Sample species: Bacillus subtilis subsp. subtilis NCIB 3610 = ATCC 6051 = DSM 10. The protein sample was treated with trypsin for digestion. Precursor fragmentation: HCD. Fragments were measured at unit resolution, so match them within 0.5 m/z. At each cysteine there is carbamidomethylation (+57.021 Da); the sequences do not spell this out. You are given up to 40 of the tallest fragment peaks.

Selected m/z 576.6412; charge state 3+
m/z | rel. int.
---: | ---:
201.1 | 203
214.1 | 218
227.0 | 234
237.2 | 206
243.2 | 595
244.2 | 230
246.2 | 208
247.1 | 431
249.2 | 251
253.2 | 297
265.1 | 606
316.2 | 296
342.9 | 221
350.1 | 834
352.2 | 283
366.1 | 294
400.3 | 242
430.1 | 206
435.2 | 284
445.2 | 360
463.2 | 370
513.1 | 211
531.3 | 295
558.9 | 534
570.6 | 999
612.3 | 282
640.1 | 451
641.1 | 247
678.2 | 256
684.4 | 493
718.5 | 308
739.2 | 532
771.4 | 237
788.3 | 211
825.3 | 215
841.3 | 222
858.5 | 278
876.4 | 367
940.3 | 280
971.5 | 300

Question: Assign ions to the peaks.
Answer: a2+ 265.1 | y6++ 342.9 | y3+ 400.3 | y8++ 430.1 | y4+ 513.1 | y6+ 684.4 | y13++ 718.5 | y7+ 771.4 | y8+ 858.5 | y9+ 971.5

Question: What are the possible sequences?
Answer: EYLDHVLSSNGLRPK
How sure: almost certain, 99%

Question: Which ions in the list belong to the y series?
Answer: y3, y4, y6, y7, y8, y9 and y13.

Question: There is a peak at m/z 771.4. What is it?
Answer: The m/z 771.4 peak is y7+, meaning the last 7 residues (SNGLRPK), charge 1+.

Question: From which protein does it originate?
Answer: HTH-type transcriptional regulator CysL (cysL, P39647), residues 202 to 216.

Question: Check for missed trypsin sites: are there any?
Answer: None present.